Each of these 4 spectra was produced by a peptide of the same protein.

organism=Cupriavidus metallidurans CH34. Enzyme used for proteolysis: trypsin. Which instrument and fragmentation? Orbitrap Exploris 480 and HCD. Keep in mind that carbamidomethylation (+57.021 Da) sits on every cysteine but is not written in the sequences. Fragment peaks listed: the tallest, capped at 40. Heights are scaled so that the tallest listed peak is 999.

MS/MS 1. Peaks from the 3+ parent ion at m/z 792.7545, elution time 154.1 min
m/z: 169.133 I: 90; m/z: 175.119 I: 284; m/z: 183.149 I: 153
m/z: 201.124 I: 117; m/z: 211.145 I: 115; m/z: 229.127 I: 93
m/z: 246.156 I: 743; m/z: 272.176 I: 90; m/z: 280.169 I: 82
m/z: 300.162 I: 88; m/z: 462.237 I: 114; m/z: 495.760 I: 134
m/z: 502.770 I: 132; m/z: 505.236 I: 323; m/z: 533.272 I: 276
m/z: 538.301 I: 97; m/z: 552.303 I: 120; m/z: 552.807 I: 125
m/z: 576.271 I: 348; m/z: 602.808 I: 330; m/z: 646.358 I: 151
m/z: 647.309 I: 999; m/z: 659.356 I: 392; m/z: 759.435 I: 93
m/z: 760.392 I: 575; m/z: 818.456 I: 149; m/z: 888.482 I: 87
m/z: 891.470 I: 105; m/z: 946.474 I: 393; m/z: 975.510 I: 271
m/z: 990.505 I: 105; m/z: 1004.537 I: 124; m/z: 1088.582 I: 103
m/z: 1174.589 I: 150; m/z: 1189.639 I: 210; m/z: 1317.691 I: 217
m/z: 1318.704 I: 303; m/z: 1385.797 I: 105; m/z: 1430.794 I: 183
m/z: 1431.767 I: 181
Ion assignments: 175.119 y1 +R, 246.156 y2 +A, 505.236 y5 +GSD, 576.271 y6 +A, 647.309 y7 +A, 760.392 y8 +L, 946.474 y9 +W, 1174.589 y11 +DL, 211.145 b2 +IP, 818.456 b8, 1004.537 b9 +W, 502.770 b9(2+), 552.303 b10(2+) +V, 1317.691 b12 +VD, 659.356 b12(2+), 1430.794 b13 +L, 229.127 y2-NH3, 183.149 a2, 552.807 b10(2+) isotope, 1318.704 b12 isotope
Peptide candidates:
- IPTAGLHQWVVDLWLAAGSDAR: 99%

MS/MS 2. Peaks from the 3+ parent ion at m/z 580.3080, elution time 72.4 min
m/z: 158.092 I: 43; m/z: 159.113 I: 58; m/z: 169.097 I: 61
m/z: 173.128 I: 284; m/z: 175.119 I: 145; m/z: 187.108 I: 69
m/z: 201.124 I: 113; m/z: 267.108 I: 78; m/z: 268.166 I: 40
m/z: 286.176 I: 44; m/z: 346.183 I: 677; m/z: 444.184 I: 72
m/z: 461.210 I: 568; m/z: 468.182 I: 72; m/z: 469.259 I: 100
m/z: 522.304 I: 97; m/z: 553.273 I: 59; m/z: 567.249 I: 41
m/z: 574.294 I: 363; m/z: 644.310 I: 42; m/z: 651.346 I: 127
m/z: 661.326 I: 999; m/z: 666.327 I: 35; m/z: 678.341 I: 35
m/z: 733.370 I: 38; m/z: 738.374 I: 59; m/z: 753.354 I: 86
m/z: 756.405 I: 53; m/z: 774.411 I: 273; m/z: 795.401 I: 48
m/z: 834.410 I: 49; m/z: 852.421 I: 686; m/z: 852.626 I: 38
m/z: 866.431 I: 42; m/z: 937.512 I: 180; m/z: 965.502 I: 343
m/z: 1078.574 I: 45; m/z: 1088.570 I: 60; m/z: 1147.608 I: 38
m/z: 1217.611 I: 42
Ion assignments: 175.119 y1 +R, 346.183 y3 +GN, 461.210 y4 +D, 574.294 y5 +L, 661.326 y6 +S, 774.411 y7 +L, 1088.570 y11, 1217.611 y12 +E, 187.108 b2 +VS, 286.176 b3 +V, 522.304 b5 +VH, 651.346 b6 +E, 738.374 b7 +S, 795.401 b8 +G, 852.421 b9 +G, 965.502 b10 +I, 158.092 y1-NH3, 444.184 y4-NH3, 756.405 y7-H2O, 169.097 b2-H2O, 268.166 b3-H2O, 834.410 b9-H2O, 1147.608 b12-H2O, 159.113 a2, 937.512 a10, 173.128 internal-LS-CO, 201.124 internal-LS, 267.108 internal-HE
Peptide candidates:
- VSVVHESGGILSLDGNR: 99%

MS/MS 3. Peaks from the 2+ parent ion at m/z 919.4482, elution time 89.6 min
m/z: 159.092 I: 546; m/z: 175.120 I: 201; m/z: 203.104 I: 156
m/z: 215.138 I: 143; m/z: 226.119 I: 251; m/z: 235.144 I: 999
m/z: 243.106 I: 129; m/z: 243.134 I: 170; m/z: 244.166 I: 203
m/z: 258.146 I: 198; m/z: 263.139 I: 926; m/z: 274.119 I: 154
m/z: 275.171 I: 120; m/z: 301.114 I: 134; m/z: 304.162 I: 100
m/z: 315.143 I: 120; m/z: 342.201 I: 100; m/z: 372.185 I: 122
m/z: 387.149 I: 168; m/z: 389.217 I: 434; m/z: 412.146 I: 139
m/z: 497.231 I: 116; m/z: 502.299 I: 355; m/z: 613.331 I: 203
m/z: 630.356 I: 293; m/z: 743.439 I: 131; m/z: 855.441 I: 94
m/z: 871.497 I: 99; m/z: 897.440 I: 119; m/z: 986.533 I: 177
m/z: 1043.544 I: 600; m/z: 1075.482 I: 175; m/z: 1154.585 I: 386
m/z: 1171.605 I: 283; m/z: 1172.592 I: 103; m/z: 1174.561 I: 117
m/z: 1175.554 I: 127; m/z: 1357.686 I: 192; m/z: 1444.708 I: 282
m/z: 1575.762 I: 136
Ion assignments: 275.171 y2 +QK, 389.217 y3 +N, 502.299 y4 +L, 630.356 y5 +Q, 743.439 y6 +L, 871.497 y7 +Q, 986.533 y8 +D, 1043.544 y9 +G, 1171.605 y10 +Q, 1357.686 y11 +W, 1444.708 y12 +S, 1575.762 y13 +M, 263.139 b2 +YV, 258.146 y2-NH3, 372.185 y3-NH3, 613.331 y5-NH3, 1154.585 y10-NH3, 235.144 a2, 274.119 internal-SW, 301.114 internal-QGD, 315.143 internal-WQ, 159.092 imm. W
Peptide candidates:
- YVMSWQGDQLQLNQK: 99%

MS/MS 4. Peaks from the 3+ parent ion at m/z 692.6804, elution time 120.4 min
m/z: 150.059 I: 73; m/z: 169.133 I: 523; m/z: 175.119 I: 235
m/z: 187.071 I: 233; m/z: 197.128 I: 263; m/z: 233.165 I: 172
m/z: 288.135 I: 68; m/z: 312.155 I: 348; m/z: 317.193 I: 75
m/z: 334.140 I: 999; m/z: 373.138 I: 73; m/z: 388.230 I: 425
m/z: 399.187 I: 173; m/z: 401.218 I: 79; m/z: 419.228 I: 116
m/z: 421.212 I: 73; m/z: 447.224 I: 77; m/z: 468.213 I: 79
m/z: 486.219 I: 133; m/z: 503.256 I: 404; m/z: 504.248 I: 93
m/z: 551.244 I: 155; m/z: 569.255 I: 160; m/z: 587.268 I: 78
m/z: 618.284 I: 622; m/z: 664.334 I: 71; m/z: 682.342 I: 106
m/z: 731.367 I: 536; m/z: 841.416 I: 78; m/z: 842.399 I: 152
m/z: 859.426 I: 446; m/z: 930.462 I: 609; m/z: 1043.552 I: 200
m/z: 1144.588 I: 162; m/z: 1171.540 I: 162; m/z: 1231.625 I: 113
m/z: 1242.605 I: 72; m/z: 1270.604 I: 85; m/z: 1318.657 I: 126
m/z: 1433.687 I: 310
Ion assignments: 175.119 y1 +R, 317.193 y3 +AA, 388.230 y4 +A, 503.256 y5 +D, 618.284 y6 +D, 731.367 y7 +L, 859.426 y8 +Q, 930.462 y9 +A, 1043.552 y10 +L, 1144.588 y11 +T, 1231.625 y12 +S, 1318.657 y13 +S, 1433.687 y14 +D, 187.071 b2 +AD, 334.140 b3 +F, 447.224 b4 +I, 841.416 y8-H2O, 842.399 y8-NH3, 421.212 y8-H2O(2+), 419.228 a4, 169.133 internal-PV-CO, 197.128 internal-PV, 312.155 internal-PVD, 373.138 internal-DDAA, 399.187 internal-PVDS, 486.219 internal-PVDSS, 587.268 internal-PVDSST
Peptide candidates:
- ADFIPVDSSTLAQLDDAAAR: 99%

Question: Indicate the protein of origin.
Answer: Hydroxyacid dehydrogenase (ybiC, Q1LMV9).

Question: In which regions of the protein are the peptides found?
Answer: IPTAGLHQWVVDLWLAAGSDAR (6-27), YVMSWQGDQLQLNQK (55-69), VSVVHESGGILSLDGNR (70-86), ADFIPVDSSTLAQLDDAAAR (327-346).

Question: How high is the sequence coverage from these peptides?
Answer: Together they cover 74 out of 364 residues (20%).